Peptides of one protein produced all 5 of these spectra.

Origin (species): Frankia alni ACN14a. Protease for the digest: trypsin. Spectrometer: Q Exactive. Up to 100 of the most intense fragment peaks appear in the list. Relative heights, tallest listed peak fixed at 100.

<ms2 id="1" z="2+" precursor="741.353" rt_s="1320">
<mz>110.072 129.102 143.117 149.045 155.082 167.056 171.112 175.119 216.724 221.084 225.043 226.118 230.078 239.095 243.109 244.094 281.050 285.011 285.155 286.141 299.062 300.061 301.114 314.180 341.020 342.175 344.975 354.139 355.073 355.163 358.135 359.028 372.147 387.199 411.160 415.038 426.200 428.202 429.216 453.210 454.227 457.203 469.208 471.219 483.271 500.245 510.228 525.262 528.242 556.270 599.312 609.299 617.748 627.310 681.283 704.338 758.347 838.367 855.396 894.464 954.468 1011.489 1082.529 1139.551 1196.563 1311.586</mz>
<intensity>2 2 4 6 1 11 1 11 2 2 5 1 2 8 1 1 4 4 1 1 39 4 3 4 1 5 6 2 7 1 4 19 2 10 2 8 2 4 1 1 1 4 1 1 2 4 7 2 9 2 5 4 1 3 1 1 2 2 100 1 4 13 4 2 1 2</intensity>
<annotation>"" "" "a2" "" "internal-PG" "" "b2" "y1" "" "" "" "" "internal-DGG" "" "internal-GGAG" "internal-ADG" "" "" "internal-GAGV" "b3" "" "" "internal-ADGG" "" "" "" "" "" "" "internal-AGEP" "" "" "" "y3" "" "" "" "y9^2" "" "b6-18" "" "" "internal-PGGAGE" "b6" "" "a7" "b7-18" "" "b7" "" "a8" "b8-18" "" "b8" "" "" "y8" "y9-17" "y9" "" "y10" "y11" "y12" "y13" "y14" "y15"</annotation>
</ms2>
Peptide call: VADGGAGVPGGAGEPDR
Est. probability: 99%
Alternative assignments: none

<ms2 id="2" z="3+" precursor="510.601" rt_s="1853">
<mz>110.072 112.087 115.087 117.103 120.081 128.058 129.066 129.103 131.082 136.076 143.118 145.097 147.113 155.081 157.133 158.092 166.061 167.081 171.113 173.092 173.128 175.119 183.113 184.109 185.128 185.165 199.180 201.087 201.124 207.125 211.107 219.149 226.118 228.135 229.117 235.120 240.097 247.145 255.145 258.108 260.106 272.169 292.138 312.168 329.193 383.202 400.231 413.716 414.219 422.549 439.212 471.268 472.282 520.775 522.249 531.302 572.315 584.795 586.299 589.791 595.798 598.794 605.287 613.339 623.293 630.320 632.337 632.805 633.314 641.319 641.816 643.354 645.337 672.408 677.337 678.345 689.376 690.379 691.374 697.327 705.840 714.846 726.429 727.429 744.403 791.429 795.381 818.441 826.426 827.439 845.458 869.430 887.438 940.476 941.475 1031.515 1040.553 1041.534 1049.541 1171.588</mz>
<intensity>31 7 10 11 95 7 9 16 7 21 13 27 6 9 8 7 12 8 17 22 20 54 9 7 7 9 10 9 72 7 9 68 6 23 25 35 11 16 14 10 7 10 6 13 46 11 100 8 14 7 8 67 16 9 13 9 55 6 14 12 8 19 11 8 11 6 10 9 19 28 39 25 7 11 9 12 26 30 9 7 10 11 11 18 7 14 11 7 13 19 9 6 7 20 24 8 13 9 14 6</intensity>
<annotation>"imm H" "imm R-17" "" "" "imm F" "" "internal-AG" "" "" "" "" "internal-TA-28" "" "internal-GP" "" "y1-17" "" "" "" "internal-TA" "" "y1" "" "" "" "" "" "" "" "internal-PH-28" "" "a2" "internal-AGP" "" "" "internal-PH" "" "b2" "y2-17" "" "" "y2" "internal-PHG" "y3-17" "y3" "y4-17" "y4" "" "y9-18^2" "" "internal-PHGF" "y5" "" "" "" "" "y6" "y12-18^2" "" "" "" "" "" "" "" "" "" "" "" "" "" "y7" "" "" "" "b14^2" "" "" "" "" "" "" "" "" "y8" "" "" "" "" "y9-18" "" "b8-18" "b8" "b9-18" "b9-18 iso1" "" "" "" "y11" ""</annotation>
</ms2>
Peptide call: FVPHGFTTATAAGPR
Est. probability: 99%
Alternative assignments: none

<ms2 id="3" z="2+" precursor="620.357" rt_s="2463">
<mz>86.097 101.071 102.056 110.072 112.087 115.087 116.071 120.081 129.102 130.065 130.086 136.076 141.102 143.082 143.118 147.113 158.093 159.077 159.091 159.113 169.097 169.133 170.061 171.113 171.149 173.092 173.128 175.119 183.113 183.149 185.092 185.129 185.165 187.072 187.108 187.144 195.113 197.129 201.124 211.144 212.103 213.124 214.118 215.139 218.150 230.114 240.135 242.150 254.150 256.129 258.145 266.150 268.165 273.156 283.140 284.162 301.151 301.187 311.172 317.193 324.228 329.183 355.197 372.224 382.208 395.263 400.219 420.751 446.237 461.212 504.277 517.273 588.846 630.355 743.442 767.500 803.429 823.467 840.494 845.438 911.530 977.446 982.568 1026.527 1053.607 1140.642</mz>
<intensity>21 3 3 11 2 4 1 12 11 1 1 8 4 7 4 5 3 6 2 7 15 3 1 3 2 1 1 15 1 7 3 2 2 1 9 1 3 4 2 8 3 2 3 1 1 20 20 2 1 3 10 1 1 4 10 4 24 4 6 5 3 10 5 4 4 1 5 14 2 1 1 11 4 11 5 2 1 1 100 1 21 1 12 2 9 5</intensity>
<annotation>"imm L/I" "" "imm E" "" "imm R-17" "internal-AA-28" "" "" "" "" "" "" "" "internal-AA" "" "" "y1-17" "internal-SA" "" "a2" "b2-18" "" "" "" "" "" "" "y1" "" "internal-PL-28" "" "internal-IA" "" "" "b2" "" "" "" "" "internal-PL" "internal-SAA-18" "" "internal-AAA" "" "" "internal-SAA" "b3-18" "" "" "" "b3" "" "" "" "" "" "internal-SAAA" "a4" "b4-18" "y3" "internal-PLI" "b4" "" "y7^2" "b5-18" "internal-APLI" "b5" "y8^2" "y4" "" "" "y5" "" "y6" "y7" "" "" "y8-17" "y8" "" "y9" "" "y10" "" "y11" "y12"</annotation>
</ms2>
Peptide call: VSAAAPLIAEAAR
Est. probability: 99%
Alternative assignments: none

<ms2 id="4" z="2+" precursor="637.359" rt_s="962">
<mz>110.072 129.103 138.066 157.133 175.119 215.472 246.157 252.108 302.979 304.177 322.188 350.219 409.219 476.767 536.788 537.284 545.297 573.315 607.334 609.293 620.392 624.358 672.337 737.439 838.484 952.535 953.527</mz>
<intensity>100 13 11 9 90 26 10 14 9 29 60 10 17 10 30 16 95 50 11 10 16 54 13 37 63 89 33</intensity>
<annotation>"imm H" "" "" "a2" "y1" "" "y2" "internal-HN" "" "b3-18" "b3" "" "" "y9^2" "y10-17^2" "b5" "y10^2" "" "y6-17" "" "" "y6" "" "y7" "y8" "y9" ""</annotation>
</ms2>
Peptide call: ALHNTLHAVAAR
Est. probability: 99%
Alternative assignments: none

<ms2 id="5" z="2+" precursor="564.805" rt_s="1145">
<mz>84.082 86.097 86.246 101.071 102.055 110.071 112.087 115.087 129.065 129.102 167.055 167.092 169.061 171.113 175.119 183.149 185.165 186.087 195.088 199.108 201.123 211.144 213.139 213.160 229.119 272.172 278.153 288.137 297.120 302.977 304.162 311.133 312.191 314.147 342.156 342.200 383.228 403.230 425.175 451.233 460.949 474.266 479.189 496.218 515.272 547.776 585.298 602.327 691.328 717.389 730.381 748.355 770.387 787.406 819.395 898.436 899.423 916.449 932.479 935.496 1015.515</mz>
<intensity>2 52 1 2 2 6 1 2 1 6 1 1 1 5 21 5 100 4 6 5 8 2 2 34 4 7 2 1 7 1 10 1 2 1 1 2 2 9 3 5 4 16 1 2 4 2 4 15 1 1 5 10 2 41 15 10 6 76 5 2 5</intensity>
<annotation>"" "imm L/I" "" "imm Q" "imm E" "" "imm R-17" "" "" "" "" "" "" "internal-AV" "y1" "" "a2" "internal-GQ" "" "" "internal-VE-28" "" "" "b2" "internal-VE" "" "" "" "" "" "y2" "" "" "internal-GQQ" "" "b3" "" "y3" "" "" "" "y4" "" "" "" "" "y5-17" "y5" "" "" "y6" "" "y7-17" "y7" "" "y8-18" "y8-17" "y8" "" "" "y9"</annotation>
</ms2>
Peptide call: LVEGQQAVER
Est. probability: 99%
Alternative assignments: none
Apparently also in the isolation window: TPIAGTDAAASR/2 at m/z 565.79, with 199.108: b2, 312.191: b3, 383.228: b4, 748.355: y8, 819.395: y9, 932.479: y10

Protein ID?
DNA helicase (FRAAL5977, Q0RD71).